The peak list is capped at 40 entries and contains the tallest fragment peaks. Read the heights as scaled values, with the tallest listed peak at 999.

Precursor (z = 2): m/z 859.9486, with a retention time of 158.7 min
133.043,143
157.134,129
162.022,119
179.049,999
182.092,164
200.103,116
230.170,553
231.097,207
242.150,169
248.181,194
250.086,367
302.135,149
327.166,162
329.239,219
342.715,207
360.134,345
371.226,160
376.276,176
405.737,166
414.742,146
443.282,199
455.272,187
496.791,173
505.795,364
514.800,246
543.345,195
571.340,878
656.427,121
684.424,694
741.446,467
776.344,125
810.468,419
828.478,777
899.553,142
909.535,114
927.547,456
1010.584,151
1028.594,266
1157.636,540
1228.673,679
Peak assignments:
y1 +C[+57.0215] 179.049
y2 +A 250.086
b1 +[+229.1629]-V 329.239
b2 +N 443.282
b3 +Q 571.340
b4 +I 684.424
b5 +G 741.446
b6 +S 828.478
b7 +V 927.547
b8 +T 1028.594
b9 +E 1157.636
b10 +A 1228.673
y3-H2O 360.134
b6-H2O 810.468
b7-H2O 909.535
b8-H2O 1010.584
a3 543.345
a4 656.427
a7 899.553
int(QA) 200.103
int(TE) 231.097
int(QI) 242.150
int(TEA) 302.135
imm(C(cam)) 133.043
whole tag 230.170
Assignment: [+229.1629]-VNQIGSVTEAIQAC[+57.0215]
Est. probability: 0.99
Alternative assignments: -
Modified residues: a TMT 6/10/11-plex tag on the N-terminus and carbamidomethylation on C14 | Mass error: -2.6 ppm | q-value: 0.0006 | From protein: Gamma-enolase (ENO2, P09104) | Position in protein: 344-357 | Protein's organism: Homo sapiens | Termini: one end was not made by the enzyme | Residues the ladder does not order: I11-Q12

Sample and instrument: Organism of origin: Homo sapiens. The sample: material: lung tissue; clinical group: never-smoker lung adenocarcinoma without EGFR or ALK alteration; extract: tryptic peptides, high-pH reversed-phase fraction, global proteome; fraction: 15. The protease here was trypsin. Spectra from Q Exactive, fragmentation method HCD.